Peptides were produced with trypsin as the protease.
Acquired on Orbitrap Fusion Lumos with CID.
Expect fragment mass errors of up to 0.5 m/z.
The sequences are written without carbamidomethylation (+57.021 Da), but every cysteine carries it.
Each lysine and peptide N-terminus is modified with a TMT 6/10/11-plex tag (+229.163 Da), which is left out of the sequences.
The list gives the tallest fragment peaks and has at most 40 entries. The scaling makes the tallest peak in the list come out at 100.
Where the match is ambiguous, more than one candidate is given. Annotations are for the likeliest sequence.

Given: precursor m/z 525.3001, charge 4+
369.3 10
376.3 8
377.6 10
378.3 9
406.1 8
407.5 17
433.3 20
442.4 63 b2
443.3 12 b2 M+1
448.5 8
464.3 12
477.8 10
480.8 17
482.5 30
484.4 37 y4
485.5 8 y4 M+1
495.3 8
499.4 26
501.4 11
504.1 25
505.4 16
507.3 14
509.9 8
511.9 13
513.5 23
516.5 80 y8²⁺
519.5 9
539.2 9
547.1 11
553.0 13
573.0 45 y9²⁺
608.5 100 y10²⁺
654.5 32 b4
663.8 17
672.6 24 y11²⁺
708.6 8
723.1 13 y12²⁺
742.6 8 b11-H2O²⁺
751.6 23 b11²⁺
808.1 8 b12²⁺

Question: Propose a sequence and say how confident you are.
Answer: LVPDTQALCHHLPVIR (0.99)